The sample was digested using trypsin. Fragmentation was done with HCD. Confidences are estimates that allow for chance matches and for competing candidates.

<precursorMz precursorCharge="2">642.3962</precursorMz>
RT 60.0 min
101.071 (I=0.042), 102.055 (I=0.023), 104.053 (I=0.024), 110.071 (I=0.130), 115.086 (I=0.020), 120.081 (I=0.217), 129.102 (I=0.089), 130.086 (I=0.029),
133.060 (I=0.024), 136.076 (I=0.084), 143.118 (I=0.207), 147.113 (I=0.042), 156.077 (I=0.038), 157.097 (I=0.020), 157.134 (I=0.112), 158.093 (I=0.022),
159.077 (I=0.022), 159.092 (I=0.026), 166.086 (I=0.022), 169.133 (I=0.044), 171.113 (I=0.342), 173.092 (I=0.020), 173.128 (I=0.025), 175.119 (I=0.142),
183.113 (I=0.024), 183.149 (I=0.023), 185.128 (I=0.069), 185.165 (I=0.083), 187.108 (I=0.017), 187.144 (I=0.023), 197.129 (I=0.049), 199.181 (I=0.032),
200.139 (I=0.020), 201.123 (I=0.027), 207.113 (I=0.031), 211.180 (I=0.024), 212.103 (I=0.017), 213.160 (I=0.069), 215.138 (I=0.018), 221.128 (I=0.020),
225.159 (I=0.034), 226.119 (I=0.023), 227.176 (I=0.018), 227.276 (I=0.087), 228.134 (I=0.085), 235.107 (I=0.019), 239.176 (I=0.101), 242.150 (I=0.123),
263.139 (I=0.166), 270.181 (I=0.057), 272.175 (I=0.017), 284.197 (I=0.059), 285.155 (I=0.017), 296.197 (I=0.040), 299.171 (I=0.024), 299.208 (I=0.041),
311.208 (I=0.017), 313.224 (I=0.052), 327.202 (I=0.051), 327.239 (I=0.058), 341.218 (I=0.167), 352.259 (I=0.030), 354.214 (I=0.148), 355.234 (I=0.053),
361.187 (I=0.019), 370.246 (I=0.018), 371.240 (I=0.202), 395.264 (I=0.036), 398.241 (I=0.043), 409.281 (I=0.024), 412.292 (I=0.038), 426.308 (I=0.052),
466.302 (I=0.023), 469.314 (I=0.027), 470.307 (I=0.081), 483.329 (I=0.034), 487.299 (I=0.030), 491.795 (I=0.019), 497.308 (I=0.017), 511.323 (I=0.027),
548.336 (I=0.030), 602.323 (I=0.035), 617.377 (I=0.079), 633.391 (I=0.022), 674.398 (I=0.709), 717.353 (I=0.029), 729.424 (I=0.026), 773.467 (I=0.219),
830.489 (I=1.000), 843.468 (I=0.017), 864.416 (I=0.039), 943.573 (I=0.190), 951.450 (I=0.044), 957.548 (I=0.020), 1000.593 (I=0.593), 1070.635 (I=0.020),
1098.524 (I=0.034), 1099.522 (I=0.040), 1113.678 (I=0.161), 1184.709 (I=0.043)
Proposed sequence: VALGLGVGFVPVR
Estimated confidence: near certain
Calculated mass: 1282.7761 Da; Cleavages seen: 11 of 12; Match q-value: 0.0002; Termini: one end was not made by the enzyme; Stretches of unproven order: P11-V12
Marked peaks: imm F (120.081), internal GV-CO (129.102), a2 (143.118), internal GV (157.097), internal AL-CO (157.134), y1-NH3 (158.093), internal VP-CO (169.133), b2 (171.113), y1 (175.119), internal AL (185.128), internal VP (197.129), internal GLG (228.134), internal ALG (242.150), internal LGV (270.181), b3 (284.197), internal VPV (296.197), a4 (313.224), internal GLGV (327.202), b4 (341.218), y3-NH3 (354.214), internal ALGL (355.234), internal GVGF (361.187), y3 (371.240), y4 (470.307), a6 (483.329), b6 (511.323), y5 (617.377), prec-H2O^2 (633.391), y6 (674.398), y7 (773.467), y8 (830.489), y9 (943.573), y10 (1000.593), y11 (1113.678), y12 (1184.709)